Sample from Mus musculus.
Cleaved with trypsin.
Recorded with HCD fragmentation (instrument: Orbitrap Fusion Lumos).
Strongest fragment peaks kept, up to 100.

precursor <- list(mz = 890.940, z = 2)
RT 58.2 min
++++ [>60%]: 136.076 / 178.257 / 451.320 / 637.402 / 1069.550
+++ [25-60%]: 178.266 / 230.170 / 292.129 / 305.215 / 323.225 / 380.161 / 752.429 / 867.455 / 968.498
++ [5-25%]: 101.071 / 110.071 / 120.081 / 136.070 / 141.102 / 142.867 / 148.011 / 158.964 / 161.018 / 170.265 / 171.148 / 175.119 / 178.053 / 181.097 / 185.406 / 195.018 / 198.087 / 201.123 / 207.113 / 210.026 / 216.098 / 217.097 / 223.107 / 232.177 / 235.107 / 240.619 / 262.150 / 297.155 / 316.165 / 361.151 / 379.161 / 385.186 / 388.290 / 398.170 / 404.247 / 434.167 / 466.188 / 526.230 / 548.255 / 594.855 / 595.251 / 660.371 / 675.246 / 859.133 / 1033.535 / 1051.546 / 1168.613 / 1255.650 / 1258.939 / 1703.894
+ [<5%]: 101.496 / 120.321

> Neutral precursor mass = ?
Take the m/z, subtract 1.00728, multiply what remains by 2, and you get 1779.865 Da.

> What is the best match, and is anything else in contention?
FSYQSVTTDDWK[TMTpro]
Assignment confidence: 99%

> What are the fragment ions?
immonium Q	101.071
immonium F	120.081
immonium Y	136.076
QS-H2O internal	198.087
VT internal	201.123
a2	207.113
QS internal	216.098
b2-H2O	217.097
b2	235.107
YQ internal	292.129
tag ion	305.215
SYQ-H2O internal	361.151
SYQ internal	379.161
b3-H2O	380.161
b3	398.170
y1	451.320
b4	526.230
b5-H2O	595.251
y2	637.402
y3	752.429
y4	867.455
y5	968.498
y6-H2O	1051.546
y6	1069.550
y7	1168.613
y8	1255.650

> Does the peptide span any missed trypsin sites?
Missed sites: 0.